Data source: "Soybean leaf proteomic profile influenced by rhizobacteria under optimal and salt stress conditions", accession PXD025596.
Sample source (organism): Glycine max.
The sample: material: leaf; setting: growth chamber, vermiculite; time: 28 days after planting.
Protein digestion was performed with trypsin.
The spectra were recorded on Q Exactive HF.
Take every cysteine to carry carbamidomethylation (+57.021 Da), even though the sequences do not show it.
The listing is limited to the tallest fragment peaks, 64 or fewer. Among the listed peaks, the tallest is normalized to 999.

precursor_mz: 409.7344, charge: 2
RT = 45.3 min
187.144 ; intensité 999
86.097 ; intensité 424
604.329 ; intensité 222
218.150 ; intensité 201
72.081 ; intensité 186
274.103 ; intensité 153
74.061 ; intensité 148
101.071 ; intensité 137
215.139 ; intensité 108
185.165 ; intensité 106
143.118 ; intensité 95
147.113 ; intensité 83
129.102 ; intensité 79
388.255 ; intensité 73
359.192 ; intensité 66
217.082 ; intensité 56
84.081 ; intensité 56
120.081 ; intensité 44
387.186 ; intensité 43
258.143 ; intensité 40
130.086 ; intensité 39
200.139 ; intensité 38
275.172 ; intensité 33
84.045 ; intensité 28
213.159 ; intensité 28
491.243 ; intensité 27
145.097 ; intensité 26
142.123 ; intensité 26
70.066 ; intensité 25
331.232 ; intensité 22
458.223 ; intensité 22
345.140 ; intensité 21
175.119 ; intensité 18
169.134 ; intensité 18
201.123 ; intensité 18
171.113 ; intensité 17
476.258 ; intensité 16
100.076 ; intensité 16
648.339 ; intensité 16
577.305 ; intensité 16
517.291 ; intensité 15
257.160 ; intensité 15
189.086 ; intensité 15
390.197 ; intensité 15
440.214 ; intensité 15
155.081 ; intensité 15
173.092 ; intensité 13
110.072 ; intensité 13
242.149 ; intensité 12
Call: TLSEGIAK, near certain, 99%
PTMs: none
Molecular formula: C35H63N9O13
Theoretical neutral mass: 817.4545 Da
Explained intensity: 75%
Backbone bonds with an ion: 5 of 7
Observed mass: 817.454 Da
Stretches of unproven order: T1-L2, S3-E4
What each peak is:
187.144 ; intensité 999 "a2"
86.097 ; intensité 424 "imm(L/I)"
604.329 ; intensité 222 "y6"
218.150 ; intensité 201 "y2"
72.081 ; intensité 186 "unknown"
274.103 ; intensité 153 "int(SEG)"
74.061 ; intensité 148 "a1"
101.071 ; intensité 137 "unknown"
215.139 ; intensité 108 "b2"
185.165 ; intensité 106 "unknown"
143.118 ; intensité 95 "int(GI-CO)"
147.113 ; intensité 83 "y1"
129.102 ; intensité 79 "y1-H2O"
388.255 ; intensité 73 "y4"
359.192 ; intensité 66 "unknown"
217.082 ; intensité 56 "int(SE)"
84.081 ; intensité 56 "imm(K-NH3)"
120.081 ; intensité 44 "unknown"
387.186 ; intensité 43 "int(LSEG)"
258.143 ; intensité 40 "unknown"
130.086 ; intensité 39 "y1-NH3"
200.139 ; intensité 38 "y2-H2O"
275.172 ; intensité 33 "unknown"
84.045 ; intensité 28 "imm(E-H2O)"
213.159 ; intensité 28 "unknown"
491.243 ; intensité 27 "unknown"
145.097 ; intensité 26 "unknown"
142.123 ; intensité 26 "unknown"
70.066 ; intensité 25 "unknown"
331.232 ; intensité 22 "y3"
458.223 ; intensité 22 "unknown"
345.140 ; intensité 21 "unknown"
175.119 ; intensité 18 "unknown"
169.134 ; intensité 18 "unknown"
201.123 ; intensité 18 "y2-NH3"
171.113 ; intensité 17 "int(GI)"
476.258 ; intensité 16 "unknown"
100.076 ; intensité 16 "unknown"
648.339 ; intensité 16 "unknown"
577.305 ; intensité 16 "unknown"
517.291 ; intensité 15 "unknown"
257.160 ; intensité 15 "unknown"
189.086 ; intensité 15 "int(SE-CO)"
390.197 ; intensité 15 "unknown"
440.214 ; intensité 15 "unknown"
155.081 ; intensité 15 "unknown"
173.092 ; intensité 13 "unknown"
110.072 ; intensité 13 "unknown"
242.149 ; intensité 12 "int(GIA)"